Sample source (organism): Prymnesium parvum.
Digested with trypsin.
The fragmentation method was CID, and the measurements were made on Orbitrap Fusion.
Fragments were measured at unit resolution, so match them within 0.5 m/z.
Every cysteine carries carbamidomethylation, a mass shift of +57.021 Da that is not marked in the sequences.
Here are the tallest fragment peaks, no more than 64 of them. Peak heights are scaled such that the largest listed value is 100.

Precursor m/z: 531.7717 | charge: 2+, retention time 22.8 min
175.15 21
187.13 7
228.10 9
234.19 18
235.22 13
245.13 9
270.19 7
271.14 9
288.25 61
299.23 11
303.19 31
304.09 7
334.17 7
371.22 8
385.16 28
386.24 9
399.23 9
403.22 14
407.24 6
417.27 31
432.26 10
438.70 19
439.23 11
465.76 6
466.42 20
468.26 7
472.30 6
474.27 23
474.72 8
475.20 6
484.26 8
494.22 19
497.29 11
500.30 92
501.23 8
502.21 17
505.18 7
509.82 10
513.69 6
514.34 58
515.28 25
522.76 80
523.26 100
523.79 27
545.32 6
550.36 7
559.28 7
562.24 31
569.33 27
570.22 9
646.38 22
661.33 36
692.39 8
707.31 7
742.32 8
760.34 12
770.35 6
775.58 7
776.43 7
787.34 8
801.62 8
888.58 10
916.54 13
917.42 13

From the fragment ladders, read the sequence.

Precursor: m/z 531.7717; charge: 2+; neutral mass: 1061.529 Da.

The y-ion series, read from the C-terminus, with a start of 19.018 (water plus a proton):
y1 175.15: +156.13 = R
y2 303.19: +128.04 = K/Q
y3 432.26: +129.07 = E
y4 545.32: +113.06 = L/I
y5 646.38: +101.06 = T
y6 775.58: +129.20 = E
Going from the last y ion to the whole peptide (MH+): 286.96 = a gap consistent with M + R, or T + W

Stepping through the b ions from the N-terminus, beginning from a proton (1.007):
b? 187.13: +186.12 = a gap consistent with W, or A + D, or E + G, or S + V
b? 288.25: +101.12 = T
b? 417.27: +129.02 = E
b? 760.34: +343.07 = an open gap
b? 888.58: +128.24 = K/Q
From the last b ion up to MH+ less water: 155.95 = R

Reading, N- to C-terminus: [gap 186.12]TETLE(K/Q)R (unresolved stretches are given as masses). Leu and Ile weigh the same, so both are written L.

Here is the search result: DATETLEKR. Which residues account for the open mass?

The gap of 186.12 is DA, calculated 186.064.
The whole peptide comes to 1061.535 Da, against 1061.529 measured.

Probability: 0.99
Peak labels: 175.15 (y1); 187.13 (b2); 270.19 (b3-H2O); 288.25 (b3); 303.19 (y2); 399.23 (b4-H2O); 417.27 (b4); 432.26 (y3); 438.70 (y7 2+); 474.27 (y8 2+); 500.30 (b5-H2O); 501.23 (b5-H2O isotope); 523.26 (p-H2O 2+); 545.32 (y4); 646.38 (y5); 742.32 (b7-H2O); 760.34 (b7); 775.58 (y6); 888.58 (b8)